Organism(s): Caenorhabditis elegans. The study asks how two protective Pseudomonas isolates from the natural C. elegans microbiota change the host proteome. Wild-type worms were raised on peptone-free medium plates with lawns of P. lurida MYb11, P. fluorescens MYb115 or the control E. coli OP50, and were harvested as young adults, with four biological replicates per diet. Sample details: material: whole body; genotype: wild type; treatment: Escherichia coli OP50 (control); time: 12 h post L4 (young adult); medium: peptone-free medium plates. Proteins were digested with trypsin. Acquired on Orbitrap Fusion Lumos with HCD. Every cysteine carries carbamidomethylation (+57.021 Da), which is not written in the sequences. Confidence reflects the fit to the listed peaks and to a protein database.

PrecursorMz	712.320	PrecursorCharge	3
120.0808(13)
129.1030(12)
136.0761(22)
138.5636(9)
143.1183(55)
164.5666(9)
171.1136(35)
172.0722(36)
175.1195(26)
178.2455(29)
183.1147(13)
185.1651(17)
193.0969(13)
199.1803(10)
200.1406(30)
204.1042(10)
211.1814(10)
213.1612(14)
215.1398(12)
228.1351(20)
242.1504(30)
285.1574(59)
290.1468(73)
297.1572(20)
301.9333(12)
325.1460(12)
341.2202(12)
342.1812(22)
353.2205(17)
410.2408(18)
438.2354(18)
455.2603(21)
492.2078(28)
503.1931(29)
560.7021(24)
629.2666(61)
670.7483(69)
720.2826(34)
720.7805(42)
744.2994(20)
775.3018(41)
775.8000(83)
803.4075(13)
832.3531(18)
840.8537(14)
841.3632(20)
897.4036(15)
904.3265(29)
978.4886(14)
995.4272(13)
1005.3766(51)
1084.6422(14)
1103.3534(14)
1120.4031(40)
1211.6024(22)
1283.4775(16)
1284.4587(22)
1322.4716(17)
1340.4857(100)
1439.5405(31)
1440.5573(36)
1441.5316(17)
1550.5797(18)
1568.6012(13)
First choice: AVGNLIQVGYDTCDHSDDR
Probability: 99%
Other candidates: n/a
Modified residues: only the fixed ones
Molecular formula: C87H135N27O34S
Calculated mass: 2133.9385 Da
Cleavages seen: 15 of 18
Protein: Vinculin (deb-1, P19826)
Residues whose order the peaks leave open: A1-V2, I6-Q7, S16-D17
Peak labels:
120.0808(13) = ?
129.1030(12) = ?
136.0761(22) = Imm-Y
138.5636(9) = ?
143.1183(55) = a2+
164.5666(9) = ?
171.1136(35) = b2+
172.0722(36) = int GN
175.1195(26) = y1+
178.2455(29) = ?
183.1147(13) = ?
185.1651(17) = ?
193.0969(13) = ?
199.1803(10) = ?
200.1406(30) = a3+
204.1042(10) = ?
211.1814(10) = ?
213.1612(14) = ?
215.1398(12) = ?
228.1351(20) = b3+
242.1504(30) = int IQ
285.1574(59) = int GNL
290.1468(73) = y2+
297.1572(20) = ?
301.9333(12) = ?
325.1460(12) = ?
341.2202(12) = int NLI
342.1812(22) = b4+
353.2205(17) = ?
410.2408(18) = ?
438.2354(18) = b5-NH3+
455.2603(21) = b5+
492.2078(28) = y4+
503.1931(29) = y8++
560.7021(24) = y9++
629.2666(61) = y5+
670.7483(69) = y11++
720.2826(34) = y12++
720.7805(42) = y12++ 13C
744.2994(20) = y6+
775.3018(41) = y13-H2O++
775.8000(83) = y13-NH3++
803.4075(13) = ?
832.3531(18) = ?
840.8537(14) = y14++
841.3632(20) = ?
897.4036(15) = y15++
904.3265(29) = y7+
978.4886(14) = ?
995.4272(13) = ?
1005.3766(51) = y8+
1084.6422(14) = ?
1103.3534(14) = ?
1120.4031(40) = y9+
1211.6024(22) = ?
1283.4775(16) = y10+
1284.4587(22) = ?
1322.4716(17) = y11-H2O+
1340.4857(100) = y11+
1439.5405(31) = y12+
1440.5573(36) = ?
1441.5316(17) = ?
1550.5797(18) = y13-NH3+
1568.6012(13) = ?